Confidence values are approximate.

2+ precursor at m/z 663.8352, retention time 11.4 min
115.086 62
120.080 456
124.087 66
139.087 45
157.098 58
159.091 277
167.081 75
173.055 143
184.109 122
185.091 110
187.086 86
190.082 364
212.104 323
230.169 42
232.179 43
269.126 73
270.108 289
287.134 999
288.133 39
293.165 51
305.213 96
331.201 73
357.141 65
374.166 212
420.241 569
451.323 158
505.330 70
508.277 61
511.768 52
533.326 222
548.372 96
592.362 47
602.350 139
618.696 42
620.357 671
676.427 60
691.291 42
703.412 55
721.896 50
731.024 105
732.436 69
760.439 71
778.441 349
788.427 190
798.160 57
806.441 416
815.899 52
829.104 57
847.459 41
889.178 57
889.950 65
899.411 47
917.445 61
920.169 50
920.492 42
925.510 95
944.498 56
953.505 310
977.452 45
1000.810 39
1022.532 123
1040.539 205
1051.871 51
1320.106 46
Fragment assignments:
y2: 190.082
y3: 287.134
y4: 374.166
b1: 420.241
b2: 533.326
b3: 620.357
b4: 806.441
b5: 953.505
b6: 1040.539
y2-NH3: 173.055
y3-H2O: 269.126
y3-NH3: 270.108
y4-NH3: 357.141
b3-H2O: 602.350
b4-H2O: 788.427
b6-H2O: 1022.532
a2: 505.330
a3: 592.362
a4: 778.441
a5: 925.510
int. SP-CO: 157.098
int. SP-H2O: 167.081
int. PN-CO: 184.109
int. SP: 185.091
int. PN: 212.104
imm. F: 120.080
imm. W: 159.091
whole tag: 305.213
Suggested sequence: (+304.21)-DISWFSPNG
Probability: 99%
Also possible: none found
Modified residues: a TMTpro tag on the N-terminus; Calculated monoisotopic mass: 1325.6577 Da; Precursor mass error: -1.4 ppm; Explained intensity: 77%; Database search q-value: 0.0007; Protein: Neural cell adhesion molecule 1 (NCAM1, P13591); Species: Homo sapiens; Measured neutral mass: 1325.656 Da; Termini: one end was not made by the enzyme; Order not fixed by the main ion series: N8-G9

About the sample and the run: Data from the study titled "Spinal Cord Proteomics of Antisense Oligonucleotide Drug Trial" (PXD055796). The sample was obtained from Homo sapiens. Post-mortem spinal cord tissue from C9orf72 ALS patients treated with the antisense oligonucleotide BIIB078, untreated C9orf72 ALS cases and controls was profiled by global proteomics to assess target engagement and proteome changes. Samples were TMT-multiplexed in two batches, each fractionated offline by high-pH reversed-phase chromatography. Sample details: run type: fraction series; material: spinal cord tissue; extract: high-pH reversed-phase peptide fraction; fraction: 86. Digestion: trypsin. Recorded with HCD fragmentation (instrument: Orbitrap Astral).